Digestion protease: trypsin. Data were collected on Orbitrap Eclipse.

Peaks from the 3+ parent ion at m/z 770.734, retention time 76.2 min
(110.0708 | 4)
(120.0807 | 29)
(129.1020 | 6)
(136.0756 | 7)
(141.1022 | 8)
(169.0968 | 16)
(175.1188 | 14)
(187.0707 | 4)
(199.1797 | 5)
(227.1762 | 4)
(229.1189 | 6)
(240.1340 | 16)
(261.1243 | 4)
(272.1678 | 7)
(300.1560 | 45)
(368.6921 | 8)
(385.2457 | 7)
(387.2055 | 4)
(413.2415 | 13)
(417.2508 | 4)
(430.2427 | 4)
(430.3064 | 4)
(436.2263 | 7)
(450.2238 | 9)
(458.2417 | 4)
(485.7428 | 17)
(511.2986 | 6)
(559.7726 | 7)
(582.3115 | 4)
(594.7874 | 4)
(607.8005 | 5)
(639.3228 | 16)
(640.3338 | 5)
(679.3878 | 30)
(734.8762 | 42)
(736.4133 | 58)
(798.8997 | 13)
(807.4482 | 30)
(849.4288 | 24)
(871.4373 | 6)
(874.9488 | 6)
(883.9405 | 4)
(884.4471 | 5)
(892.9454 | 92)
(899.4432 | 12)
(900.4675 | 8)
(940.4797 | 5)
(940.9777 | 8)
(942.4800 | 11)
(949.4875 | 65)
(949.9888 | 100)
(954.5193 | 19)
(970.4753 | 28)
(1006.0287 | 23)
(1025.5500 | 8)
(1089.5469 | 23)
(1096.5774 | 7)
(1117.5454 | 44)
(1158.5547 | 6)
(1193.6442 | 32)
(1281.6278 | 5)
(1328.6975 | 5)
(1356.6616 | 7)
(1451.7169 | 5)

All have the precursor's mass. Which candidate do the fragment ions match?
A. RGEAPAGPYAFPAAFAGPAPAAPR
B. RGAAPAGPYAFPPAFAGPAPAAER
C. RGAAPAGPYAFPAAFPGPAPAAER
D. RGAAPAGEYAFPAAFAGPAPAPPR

The answer is A.

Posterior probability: 99%
Interpreted peaks: 120.0807 -> imm F, 136.0756 -> imm Y, 175.1188 -> y1, 240.1340 -> APA internal, 272.1678 -> y2, 368.6921 -> b8^2+, 387.2055 -> AFPA internal, 450.2238 -> b9^2+, 458.2417 -> PAAFA internal, 485.7428 -> b10^2+, 511.2986 -> y5, 607.8005 -> b12^2+, 639.3228 -> b7, 679.3878 -> y7, 736.4133 -> y8, 807.4482 -> y9, 871.4373 -> a9, 899.4432 -> b9, 900.4675 -> y19^2+, 940.4797 -> y20-NH3^2+, 940.9777 -> y20-NH3^2+ isotope, 942.4800 -> a10, 954.5193 -> y10, 970.4753 -> b10, 1025.5500 -> y11, 1089.5469 -> a11, 1096.5774 -> y12, 1117.5454 -> b11, 1193.6442 -> y13, 1356.6616 -> b14